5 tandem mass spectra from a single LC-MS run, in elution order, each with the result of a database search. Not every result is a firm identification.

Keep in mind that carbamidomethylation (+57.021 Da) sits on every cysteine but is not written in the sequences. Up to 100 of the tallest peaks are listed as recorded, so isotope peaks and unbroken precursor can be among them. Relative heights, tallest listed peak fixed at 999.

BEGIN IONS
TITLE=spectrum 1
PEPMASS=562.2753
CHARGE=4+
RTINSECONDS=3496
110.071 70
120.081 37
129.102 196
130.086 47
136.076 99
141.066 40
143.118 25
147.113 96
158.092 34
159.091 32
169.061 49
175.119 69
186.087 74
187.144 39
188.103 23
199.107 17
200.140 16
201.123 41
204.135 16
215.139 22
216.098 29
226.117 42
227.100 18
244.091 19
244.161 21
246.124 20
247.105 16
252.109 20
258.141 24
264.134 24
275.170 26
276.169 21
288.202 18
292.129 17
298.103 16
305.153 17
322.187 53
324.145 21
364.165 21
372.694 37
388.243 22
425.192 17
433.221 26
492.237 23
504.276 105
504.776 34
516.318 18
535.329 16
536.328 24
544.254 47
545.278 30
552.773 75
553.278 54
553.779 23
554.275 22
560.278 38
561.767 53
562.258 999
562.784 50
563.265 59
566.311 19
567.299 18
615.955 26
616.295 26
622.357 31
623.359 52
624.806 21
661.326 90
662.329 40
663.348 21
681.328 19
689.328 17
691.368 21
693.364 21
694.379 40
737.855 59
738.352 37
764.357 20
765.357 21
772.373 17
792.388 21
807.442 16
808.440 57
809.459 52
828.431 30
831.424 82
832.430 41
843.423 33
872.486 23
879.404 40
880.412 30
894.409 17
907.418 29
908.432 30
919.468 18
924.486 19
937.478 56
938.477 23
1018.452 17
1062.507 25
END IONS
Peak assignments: 110.071 is imm H; 129.102 is y1-H2O; 130.086 is y1-NH3; 136.076 is imm Y; 147.113 is y1; 159.091 is imm W; 187.144 is a2; 200.140 is y2-H2O; 201.123 is y2-NH3; 215.139 is b2; 425.192 is internal TWH; 492.237 is y13^3+; 567.299 is y10^2+; 615.955 is y16^3+; 624.806 is y11^2+; 689.328 is y12^2+; 691.368 is y6; 737.855 is y13^2+; 738.352 is y13^2+ 13C; 772.373 is b6
Hits:
- LTWHAYPEDAENKEKESAK, 99%

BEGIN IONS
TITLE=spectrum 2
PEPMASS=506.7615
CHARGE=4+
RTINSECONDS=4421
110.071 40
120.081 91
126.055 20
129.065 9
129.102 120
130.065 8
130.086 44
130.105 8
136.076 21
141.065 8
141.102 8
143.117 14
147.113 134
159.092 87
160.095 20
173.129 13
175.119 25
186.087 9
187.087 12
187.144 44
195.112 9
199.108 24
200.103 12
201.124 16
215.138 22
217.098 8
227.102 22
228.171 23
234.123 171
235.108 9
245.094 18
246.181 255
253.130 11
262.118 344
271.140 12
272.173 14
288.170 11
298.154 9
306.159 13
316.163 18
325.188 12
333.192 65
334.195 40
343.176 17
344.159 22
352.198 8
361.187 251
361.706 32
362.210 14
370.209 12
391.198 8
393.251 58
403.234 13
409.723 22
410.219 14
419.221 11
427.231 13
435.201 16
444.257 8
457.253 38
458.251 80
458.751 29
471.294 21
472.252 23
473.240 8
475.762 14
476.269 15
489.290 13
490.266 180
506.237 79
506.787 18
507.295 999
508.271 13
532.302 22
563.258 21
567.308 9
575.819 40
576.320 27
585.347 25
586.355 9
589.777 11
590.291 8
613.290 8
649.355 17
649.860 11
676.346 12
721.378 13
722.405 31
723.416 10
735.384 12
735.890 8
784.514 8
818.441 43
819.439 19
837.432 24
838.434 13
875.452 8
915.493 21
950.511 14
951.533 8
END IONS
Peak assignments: 110.071 is imm H; 120.081 is imm F; 175.119 is y1; 200.103 is b2; 253.130 is b3-H2O; 271.140 is b3; 272.173 is y2; 352.198 is b4-H2O; 361.706 is y6^2+; 362.210 is y6^2+ 13C; 370.209 is b4; 410.219 is y7-H2O^2+; 419.221 is y7^2+; 427.231 is b5; 457.253 is y4; 475.762 is y8^2+; 532.302 is y9^2+; 567.308 is y10-NH3^2+; 575.819 is y10^2+; 576.320 is y10^2+ 13C; 585.347 is y5; 586.355 is y5 13C; 649.355 is y11^2+; 649.860 is y11^2+ 13C; 722.405 is y6; 735.384 is y13^2+; 735.890 is y13^2+ 13C; 837.432 is y7; 838.434 is y7 13C; 950.511 is y8
Hits:
- QAAVGQGDFSLLDHKGQPR, 99%

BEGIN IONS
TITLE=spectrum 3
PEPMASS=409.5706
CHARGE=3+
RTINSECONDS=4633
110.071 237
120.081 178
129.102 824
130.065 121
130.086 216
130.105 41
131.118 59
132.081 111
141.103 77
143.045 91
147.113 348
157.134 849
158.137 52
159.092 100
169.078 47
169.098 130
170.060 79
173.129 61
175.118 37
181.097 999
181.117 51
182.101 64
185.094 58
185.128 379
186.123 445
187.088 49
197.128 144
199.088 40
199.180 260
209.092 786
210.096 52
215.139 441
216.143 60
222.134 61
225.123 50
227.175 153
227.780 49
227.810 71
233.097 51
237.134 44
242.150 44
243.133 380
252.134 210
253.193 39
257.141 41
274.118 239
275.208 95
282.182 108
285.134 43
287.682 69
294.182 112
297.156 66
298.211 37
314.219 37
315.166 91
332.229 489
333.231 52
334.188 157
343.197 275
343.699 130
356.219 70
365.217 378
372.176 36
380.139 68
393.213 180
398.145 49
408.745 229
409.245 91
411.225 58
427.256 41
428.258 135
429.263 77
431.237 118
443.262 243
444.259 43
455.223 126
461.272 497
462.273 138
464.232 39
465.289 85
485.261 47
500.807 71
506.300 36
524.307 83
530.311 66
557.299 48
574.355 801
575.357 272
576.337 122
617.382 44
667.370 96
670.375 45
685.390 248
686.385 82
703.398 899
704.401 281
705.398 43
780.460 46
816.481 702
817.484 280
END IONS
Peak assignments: 129.102 is y1-H2O; 130.086 is y1-NH3; 130.105 is y1-H2O 13C; 147.113 is y1; 209.092 is b2-H2O; 210.096 is b2-H2O 13C; 222.134 is y4-H2O^2+; 275.208 is y2; 282.182 is internal PAL; 287.682 is y5^2+; 297.156 is internal EGK-H2O; 298.211 is internal ALL; 314.219 is y3-H2O; 315.166 is internal EGK; 332.229 is y3; 333.231 is y3 13C; 343.197 is y6-H2O^2+; 343.699 is y6-H2O^2+ 13C; 356.219 is internal LLE; 372.176 is internal ELE; 393.213 is b4-H2O; 411.225 is b4; 427.256 is internal ALLE; 443.262 is y4-H2O; 461.272 is y4; 462.273 is y4 13C; 465.289 is y8^2+; 485.261 is internal LELE; 500.807 is y9^2+; 506.300 is b5-H2O; 524.307 is b5; 574.355 is y5; 575.357 is y5 13C; 685.390 is y6-H2O; 703.398 is y6; 704.401 is y6 13C; 816.481 is y7; 817.484 is y7 13C
Hits:
- EPALLELEGKK, 99%

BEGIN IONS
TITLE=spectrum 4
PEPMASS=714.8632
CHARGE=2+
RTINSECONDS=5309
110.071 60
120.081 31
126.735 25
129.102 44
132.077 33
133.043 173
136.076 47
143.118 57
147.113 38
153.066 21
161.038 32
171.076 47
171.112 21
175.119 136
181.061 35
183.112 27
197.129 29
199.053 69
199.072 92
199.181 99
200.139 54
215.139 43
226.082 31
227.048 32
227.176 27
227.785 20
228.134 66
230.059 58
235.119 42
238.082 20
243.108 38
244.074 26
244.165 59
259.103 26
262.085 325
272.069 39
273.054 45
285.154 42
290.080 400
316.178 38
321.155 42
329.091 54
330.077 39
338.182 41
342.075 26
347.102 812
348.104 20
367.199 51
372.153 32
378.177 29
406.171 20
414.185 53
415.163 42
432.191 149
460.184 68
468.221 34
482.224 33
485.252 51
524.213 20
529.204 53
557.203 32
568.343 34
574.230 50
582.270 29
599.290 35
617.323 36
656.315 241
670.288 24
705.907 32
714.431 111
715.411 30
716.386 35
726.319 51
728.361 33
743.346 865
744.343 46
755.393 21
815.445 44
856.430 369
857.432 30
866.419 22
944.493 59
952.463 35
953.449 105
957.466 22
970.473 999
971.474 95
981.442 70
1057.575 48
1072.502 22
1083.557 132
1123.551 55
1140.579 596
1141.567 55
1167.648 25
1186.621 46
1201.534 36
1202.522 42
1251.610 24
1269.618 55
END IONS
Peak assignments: 175.119 is y1; 226.082 is b2-NH3; 243.108 is b2; 372.153 is b3; 815.445 is y6; 944.493 is y7; 1057.575 is y8; 1186.621 is y9
Hits:
- NQELEVVWQQR, 65%
- another sequence or form, 35%
Likely also present: CEGINISGNFYR (2+), giving 290.080 is b2; 338.182 is y2; 347.102 is b3; 460.184 is b4; 485.252 is y3; 574.230 is b5; 599.290 is y4; 656.315 is y5; 743.346 is y6; 856.430 is y7; 970.473 is y8; 1083.557 is y9; 1140.579 is y10; 1269.618 is y11

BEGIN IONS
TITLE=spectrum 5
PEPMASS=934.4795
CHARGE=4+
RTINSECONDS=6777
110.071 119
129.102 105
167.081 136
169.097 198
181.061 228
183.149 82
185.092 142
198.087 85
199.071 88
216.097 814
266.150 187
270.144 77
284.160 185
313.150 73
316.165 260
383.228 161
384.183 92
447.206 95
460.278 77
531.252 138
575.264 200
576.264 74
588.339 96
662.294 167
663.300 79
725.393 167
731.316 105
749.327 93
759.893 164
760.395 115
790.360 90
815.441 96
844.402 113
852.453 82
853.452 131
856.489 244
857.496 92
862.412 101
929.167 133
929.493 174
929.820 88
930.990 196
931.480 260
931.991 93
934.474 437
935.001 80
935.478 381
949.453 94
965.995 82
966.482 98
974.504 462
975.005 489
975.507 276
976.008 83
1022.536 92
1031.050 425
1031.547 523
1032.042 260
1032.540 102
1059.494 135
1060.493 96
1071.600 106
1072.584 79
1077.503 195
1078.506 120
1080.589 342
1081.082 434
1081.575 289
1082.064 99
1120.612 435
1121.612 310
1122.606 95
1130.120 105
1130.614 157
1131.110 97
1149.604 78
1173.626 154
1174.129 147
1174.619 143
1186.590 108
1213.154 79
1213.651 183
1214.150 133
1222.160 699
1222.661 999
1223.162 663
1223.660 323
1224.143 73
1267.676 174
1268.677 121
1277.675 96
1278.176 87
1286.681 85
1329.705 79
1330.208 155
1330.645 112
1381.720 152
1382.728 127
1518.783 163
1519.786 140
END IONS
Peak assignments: 110.071 is imm H; 129.102 is y1-H2O; 167.081 is internal PS-H2O; 169.097 is internal PA; 185.092 is internal PS; 198.087 is b2-H2O; 199.071 is b2-NH3; 216.097 is b2; 266.150 is internal PSV-H2O; 284.160 is internal PSV; 313.150 is b3; 316.165 is internal PAF; 383.228 is internal PSVV; 384.183 is b4; 447.206 is internal PAFM; 460.278 is y4; 531.252 is b5; 575.264 is internal PAFMQ; 576.264 is internal PAFMQ 13C; 588.339 is y5; 662.294 is b6; 663.300 is b6 13C; 725.393 is y6; 759.893 is y13^2+; 760.395 is y13^2+ 13C; 790.360 is b7; 853.452 is y7; 930.990 is y17^2+; 934.474 is parent^4+; 965.995 is y18-NH3^2+; 974.504 is y18^2+; 975.005 is y18^2+ 13C; 975.507 is y18^2+ 13C2; 976.008 is y18^2+ 13C3; 1022.536 is y19-NH3^2+; 1031.050 is y19^2+; 1031.547 is y19^2+ 13C; 1032.042 is y19^2+ 13C2; 1032.540 is y19^2+ 13C3; 1059.494 is b10-H2O; 1060.493 is b10-H2O 13C; 1077.503 is b10; 1078.506 is b10 13C; 1080.589 is y20^2+; 1081.082 is y20^2+ 13C; 1081.575 is y20^2+ 13C2; 1120.612 is y10; 1121.612 is y10 13C; 1122.606 is y10 13C2; 1130.120 is y21^2+; 1130.614 is y21^2+ 13C; 1131.110 is y21^2+ 13C2; 1173.626 is y22^2+; 1174.129 is y22^2+ 13C; 1213.154 is y23-H2O^2+; 1213.651 is y23-NH3^2+; 1214.150 is y23-NH3^2+ 13C; 1222.160 is y23^2+; 1222.661 is y23^2+ 13C; 1223.162 is y23^2+ 13C2; 1223.660 is y23^2+ 13C3; 1267.676 is y11; 1268.677 is y11 13C; 1277.675 is y24-NH3^2+; 1278.176 is y24-NH3^2+ 13C; 1329.705 is y25^2+; 1330.208 is y25^2+ 13C; 1381.720 is y12; 1382.728 is y12 13C; 1518.783 is y13; 1519.786 is y13 13C
Hits:
- SQPAFMQSSLSQPSVVLSGTAIHNFPAVQHQELAK, 99%

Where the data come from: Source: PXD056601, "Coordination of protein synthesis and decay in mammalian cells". Sample species: Mus musculus. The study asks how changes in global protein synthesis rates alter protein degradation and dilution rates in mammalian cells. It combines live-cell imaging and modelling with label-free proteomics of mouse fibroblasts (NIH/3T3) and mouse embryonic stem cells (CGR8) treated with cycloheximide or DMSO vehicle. Digestion was done with trypsin. The mass spectrometer used was Orbitrap Exploris 480, with HCD as the fragmentation method.